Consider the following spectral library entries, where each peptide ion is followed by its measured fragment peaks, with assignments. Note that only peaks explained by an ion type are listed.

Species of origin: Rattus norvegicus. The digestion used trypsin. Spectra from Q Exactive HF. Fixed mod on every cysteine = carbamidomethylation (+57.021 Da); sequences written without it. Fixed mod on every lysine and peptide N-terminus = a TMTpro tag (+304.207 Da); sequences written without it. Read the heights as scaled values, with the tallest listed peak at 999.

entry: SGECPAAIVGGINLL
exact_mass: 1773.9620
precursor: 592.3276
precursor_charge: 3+
Mz: [228.134,240.134,245.186,285.156,305.215,327.203,342.177,353.219,392.246,449.268,509.309,550.316,578.310,710.346,738.341,835.394,906.431,977.468,1090.553]
rel_int: [131,126,67,37,74,37,66,49,90,100,42,53,379,108,999,233,586,741,173]
ann: ["int GGI","int PAA","y2","int GIN","cleaved tag","int IVGG","int GGIN","int PAAI","b1","b2","int PAAIVG","a3","b3","a4","b4","b5","b6","b7","b8"]
Probability: 99%

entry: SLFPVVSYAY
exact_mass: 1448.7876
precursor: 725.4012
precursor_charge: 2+
Mz: [120.081,136.076,169.097,169.134,182.081,187.108,197.128,223.108,235.108,251.103,253.118,296.197,305.215,322.140,383.229,392.246,477.336,487.320,505.331,624.404,652.399,749.452,820.526,848.520,919.594,947.589,1016.610,1034.621]
rel_int: [79,381,13,77,57,18,59,70,26,54,52,18,17,16,14,46,17,12,168,70,999,218,50,377,13,70,199,53]
ann: ["imm(F)","imm(Y)","int VS-H2O","int PV-CO","y1","int VS","int PV","int SY-CO","y2-H2O","int SY","y2","int PVV","cleaved tag","int SYA","int PVVS","b1","a2","b2-H2O","b2","a3","b3","b4","a5","b5","a6","b6","b7-H2O","b7"]
Probability: 99%

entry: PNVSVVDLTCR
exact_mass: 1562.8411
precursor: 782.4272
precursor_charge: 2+
Mz: [158.092,175.119,305.215,318.123,335.150,419.171,436.197,516.310,532.254,549.281,587.384,647.281,664.309,684.401,702.411,763.378,773.423,773.485,801.479,862.444,900.548,949.477,1015.575,1048.546,1128.660,1145.562,1162.589,1563.849]
rel_int: [14,71,82,45,18,25,22,55,14,369,42,21,33,23,61,43,21,13,62,31,38,120,139,47,20,18,36,999]
ann: ["y1-NH3","y1","cleaved tag","y2-NH3","y2","y3-NH3","y3","b2","y4-NH3","y4","a3","y5-NH3","y5","b4-H2O","b4","y6","precursor-H2O++","a5","b5","y7","b6","y8","b7","y9","b8","y10-NH3","y10","precursor"]
Probability: 99%